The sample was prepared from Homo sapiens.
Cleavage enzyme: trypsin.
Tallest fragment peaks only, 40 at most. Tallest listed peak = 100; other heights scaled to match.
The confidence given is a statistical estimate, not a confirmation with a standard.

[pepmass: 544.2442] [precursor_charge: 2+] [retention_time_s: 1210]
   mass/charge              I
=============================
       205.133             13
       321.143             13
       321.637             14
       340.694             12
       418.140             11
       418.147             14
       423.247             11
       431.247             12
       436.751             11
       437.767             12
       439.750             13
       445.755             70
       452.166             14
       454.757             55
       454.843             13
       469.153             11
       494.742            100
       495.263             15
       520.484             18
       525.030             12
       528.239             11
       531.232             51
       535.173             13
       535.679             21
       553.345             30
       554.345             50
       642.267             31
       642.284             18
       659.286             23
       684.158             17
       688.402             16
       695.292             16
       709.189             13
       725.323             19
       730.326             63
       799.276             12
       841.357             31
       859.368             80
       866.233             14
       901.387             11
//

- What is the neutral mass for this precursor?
  1086.474 Da, i.e. (m/z − 1.00728) × 2.

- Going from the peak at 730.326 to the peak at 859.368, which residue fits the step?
  Spacing 129.042 -> glutamate (E), residue mass 129.043.

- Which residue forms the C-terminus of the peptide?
  Arginine [R].

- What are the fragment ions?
  418.15 = y2, 531.23 = y3, 659.29 = y4, 730.33 = y5, 859.37 = y6, 642.27 = y4-NH3, 321.64 = y4-NH3 2+, 841.36 = y6-H2O

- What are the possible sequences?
  EVEAQIY[Phospho]R, 99%

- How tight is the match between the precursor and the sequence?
  Theory gives m/z 544.2446; the error is then -0.8 ppm.

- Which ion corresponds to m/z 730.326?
  The identity of the m/z 730.326 peak is y5: the last 5 residues (AQIYR), charge 1+.